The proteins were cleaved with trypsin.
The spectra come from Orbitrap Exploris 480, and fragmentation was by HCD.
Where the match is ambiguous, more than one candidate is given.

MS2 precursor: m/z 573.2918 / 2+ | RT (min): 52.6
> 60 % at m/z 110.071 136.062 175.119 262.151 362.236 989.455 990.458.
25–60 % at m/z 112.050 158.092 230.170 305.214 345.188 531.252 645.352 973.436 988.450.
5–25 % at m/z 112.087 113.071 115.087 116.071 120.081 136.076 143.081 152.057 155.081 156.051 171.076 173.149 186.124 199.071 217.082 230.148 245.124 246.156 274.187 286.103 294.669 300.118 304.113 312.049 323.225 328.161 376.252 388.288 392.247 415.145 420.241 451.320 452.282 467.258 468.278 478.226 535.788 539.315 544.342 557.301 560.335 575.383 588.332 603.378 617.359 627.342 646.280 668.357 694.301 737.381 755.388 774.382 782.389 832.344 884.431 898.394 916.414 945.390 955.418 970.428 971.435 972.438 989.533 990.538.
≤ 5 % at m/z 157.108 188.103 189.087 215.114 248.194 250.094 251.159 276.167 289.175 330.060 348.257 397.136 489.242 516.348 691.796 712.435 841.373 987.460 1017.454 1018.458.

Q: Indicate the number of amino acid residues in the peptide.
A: 7 residues long.

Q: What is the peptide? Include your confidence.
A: (tmtpro)-FSESESR 0.98

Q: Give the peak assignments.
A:
- 112.087: imm(R-NH3)
- 120.081: imm(F)
- 157.108: y1-H2O+
- 158.092: y1-NH3+
- 175.119: y1+
- 245.124: y2-NH3+
- 262.151: y2+
- 305.214: whole tag
- 452.282: b1+
- 478.226: y4+
- 539.315: b2+
- 668.357: b3+
- 694.301: y6+
- 737.381: b4-H2O+
- 755.388: b4+
- 884.431: b5+

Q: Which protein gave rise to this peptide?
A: Uncharacterized protein KIAA1671 (KIAA1671, Q9BY89), residues 1668 to 1674.

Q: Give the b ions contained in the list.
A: b1, b2, b3, b4 and b5.

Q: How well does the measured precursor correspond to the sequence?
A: m/z (calc) = 573.2915; error = +0.5 ppm.